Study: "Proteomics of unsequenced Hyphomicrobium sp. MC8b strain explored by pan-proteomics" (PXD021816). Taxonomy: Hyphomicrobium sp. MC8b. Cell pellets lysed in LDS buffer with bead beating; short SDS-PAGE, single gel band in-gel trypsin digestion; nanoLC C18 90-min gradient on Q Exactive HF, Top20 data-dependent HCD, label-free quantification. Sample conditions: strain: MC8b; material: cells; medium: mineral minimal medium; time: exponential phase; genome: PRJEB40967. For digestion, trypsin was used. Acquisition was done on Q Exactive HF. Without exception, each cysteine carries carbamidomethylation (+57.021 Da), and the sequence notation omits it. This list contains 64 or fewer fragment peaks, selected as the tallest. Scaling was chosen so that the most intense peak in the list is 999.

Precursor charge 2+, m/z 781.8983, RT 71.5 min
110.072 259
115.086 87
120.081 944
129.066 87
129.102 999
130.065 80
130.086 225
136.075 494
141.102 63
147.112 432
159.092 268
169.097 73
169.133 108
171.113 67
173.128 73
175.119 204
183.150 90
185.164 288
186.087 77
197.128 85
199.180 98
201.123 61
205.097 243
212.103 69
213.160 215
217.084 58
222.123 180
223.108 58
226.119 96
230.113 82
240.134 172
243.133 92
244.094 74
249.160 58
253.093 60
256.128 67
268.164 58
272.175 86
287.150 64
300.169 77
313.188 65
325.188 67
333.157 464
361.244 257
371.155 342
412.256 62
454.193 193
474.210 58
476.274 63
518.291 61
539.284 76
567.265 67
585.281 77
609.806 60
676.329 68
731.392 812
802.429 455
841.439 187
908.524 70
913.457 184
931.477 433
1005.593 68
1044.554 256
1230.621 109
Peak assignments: {"120.081": "immonium F", "129.102": "y1-H2O", "130.086": "y1-NH3", "147.112": "y1", "159.092": "immonium W", "205.097": "b2", "212.103": "internal ASA-H2O", "230.113": "internal ASA", "256.128": "internal PAS", "333.157": "b3", "361.244": "y3", "476.274": "y4", "802.429": "y8", "913.457": "y9-H2O", "931.477": "y9", "1044.554": "y10"}
Shortlist:
1) FGQWLQ(deam)PASADTLK (confidence 98%)
Chemical formula: C72H107N17O22 | Calculated mass: 1561.7777 Da | Precursor error: +2.8 ppm | Intensity explained: 47% | Bond coverage: 8 of 13 | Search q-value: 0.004 | Source protein: histidine kinase (SAMN04488557_0402, A0A1I7MV43) | Protein positions: 139-152 | Observed mass: 1561.782 Da | Stretches of unproven order: F1-G2, P7-A10, T12-L13